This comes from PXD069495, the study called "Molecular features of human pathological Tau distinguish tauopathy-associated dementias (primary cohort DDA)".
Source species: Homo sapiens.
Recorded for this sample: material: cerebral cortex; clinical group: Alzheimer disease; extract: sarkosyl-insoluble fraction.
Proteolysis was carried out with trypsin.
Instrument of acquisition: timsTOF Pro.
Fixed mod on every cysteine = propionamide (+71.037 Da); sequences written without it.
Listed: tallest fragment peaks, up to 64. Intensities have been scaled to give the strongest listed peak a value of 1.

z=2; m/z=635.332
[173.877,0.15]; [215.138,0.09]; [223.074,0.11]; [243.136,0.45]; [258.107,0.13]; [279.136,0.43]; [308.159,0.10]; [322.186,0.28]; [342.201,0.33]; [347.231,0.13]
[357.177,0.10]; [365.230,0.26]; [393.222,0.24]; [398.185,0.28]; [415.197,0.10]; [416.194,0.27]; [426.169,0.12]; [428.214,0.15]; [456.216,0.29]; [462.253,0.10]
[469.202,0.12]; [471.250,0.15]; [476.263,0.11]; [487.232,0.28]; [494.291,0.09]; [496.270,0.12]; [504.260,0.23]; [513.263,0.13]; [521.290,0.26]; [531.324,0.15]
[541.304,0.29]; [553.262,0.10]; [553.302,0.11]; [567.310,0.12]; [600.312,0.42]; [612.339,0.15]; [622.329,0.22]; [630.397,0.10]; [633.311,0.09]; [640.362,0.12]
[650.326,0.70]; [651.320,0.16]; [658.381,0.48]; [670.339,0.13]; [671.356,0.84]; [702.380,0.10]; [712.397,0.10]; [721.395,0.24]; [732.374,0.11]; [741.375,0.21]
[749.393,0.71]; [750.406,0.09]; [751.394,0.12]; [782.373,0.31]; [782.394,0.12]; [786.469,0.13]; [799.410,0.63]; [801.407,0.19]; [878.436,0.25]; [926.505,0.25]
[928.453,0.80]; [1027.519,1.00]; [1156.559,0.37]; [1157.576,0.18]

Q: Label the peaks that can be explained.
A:
mz,ion
279.136,y2
416.194,y3
487.232,y4
600.312,y5
671.356,y6
799.410,y7
928.453,y8
1027.519,y9
1156.559,y10
243.136,b2
342.201,b3
471.250,b4
670.339,b6
496.270,b9++
398.185,y3-H2O
782.373,y7-NH3
456.216,y8-NH3++
215.138,a2
258.107,internal-EQ
322.186,internal-LAH
357.177,internal-VEQ
393.222,internal-ALAH
428.214,internal-VEQA

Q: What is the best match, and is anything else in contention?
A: IEVEQALAHPY, near certain, 99%

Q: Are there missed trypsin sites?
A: The peptide contains none.

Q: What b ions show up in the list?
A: b2, b3, b4, b6 and b9.

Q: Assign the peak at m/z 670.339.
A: The ion at m/z 670.339 is b6, corresponding to the first 6 residues (IEVEQA), charge 1+.